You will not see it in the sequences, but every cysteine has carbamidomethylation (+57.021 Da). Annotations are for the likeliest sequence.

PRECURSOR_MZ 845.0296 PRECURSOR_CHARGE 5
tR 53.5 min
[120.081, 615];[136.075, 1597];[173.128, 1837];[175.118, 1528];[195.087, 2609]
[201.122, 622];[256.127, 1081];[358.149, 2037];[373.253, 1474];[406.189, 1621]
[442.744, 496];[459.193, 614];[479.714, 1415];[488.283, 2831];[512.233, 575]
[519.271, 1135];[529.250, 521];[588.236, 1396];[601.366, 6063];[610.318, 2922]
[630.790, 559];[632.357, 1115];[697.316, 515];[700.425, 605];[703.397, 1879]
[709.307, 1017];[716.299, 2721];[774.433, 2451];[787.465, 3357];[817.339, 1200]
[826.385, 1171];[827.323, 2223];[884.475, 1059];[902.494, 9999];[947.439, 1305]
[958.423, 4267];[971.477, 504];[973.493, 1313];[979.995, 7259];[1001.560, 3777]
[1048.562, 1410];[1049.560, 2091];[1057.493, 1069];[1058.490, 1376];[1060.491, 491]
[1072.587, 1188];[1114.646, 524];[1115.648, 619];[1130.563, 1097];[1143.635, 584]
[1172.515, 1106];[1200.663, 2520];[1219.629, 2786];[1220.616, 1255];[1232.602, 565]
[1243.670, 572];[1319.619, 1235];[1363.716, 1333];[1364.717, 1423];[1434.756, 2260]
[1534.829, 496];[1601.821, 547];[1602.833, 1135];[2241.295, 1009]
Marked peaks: 120.081 is immonium F, 136.075 is immonium Y, 175.118 is y1, 195.087 is GH internal, 358.149 is GHY internal, 373.253 is y3, 442.744 is y8-H2O²⁺, 488.283 is y4, 601.366 is y5, 700.425 is y6, 787.465 is y7, 884.475 is y8-H2O, 902.494 is y8, 971.477 is y18-NH3²⁺, 979.995 is y18²⁺, 1001.560 is y9, 1114.646 is y10, 1115.648 is y10 13C, 1220.616 is y22-H2O²⁺, 1232.602 is b10-NH3, 1243.670 is y11, 1601.821 is y15
Proposed peptide: [+42.0106]-LFRPDNFIFGQSGAGNNWAKGHYTEGAELVDSVLDVVR
Confidence: good, 90%
Elemental formula: C190H282N52O58
Calculated monoisotopic mass: 4220.0716 Da
Cleavages seen: 12 of 37
Organism: Homo sapiens
Precursor neutral mass: 4220.112 Da

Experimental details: The sample originates from Homo sapiens. Fragment ions were generated by HCD.